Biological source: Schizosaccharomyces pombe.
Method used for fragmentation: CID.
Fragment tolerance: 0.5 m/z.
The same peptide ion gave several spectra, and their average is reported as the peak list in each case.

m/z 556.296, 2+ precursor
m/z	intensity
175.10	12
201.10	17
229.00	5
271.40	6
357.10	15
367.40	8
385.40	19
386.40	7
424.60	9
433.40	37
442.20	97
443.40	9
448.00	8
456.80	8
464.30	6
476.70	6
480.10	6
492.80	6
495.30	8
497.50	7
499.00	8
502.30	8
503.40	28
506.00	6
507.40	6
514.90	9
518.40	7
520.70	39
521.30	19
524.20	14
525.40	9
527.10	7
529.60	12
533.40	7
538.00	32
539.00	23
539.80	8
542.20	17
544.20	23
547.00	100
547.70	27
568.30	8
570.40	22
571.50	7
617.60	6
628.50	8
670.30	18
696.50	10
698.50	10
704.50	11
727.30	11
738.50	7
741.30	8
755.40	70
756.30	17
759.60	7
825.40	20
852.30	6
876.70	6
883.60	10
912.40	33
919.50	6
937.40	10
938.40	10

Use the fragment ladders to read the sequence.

In neutral form, the 2+ precursor at m/z 556.296 has a mass of 1110.577 Da.

The y series goes from the C-terminus, and its starting value is water plus a proton (19.018):
y1 175.10: +156.08 = R
y ion 442.20: +267.10 = a gap that this step does not resolve
y ion 570.40: +128.20 = K/Q
y ion 698.50: +128.10 = K/Q
y ion 755.40: +56.90 = G
y ion 883.60: +128.20 = K/Q
MH+ minus the last y ion: 227.98 = a gap (could be D + L/I, or E + V, or M + P, or N + N, in either order)

b series from the N-terminal end, starting value H+ (1.007):
b2 229.00: +227.99 = a gap (could be D + L/I, or E + V, or M + P, or N + N, in either order)
b3 357.10: +128.10 = K/Q
b5 542.20: +185.10 = a gap (could be A + N, or G + K/Q, in either order)
b6 670.30: +128.10 = K/Q
b7 727.30: +57.00 = G
b9 937.40: +210.10 = a gap (could be L/I + P, in either order)
Last b ion to whole peptide (MH+, less water): 156.17 = R

Reading, N- to C-terminus: <227.99>(K/Q)G(K/Q)(K/Q)G<210.10>R (unresolved stretches are given as masses).

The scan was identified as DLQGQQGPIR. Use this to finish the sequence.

DL accounts for the 227.99 gap (calc. 228.111).
PI accounts for the 210.10 gap (calc. 210.137).
Its calculated mass is 1110.578 Da, and the precursor gives 1110.577.

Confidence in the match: high
Peak identities: y1 at 175.10, a2 at 201.10, b2 at 229.00, b3 at 357.10, y4 at 442.20, y4 isotope at 443.40, y9++ at 499.00, b5-H2O at 524.20, b5 at 542.20, precursor-H2O++ at 547.00, y5 at 570.40, y5 isotope at 571.50, b6 at 670.30, y6 at 698.50, b7 at 727.30, y7 at 755.40, y7 isotope at 756.30, y8 at 883.60, b9-H2O at 919.50, b9 at 937.40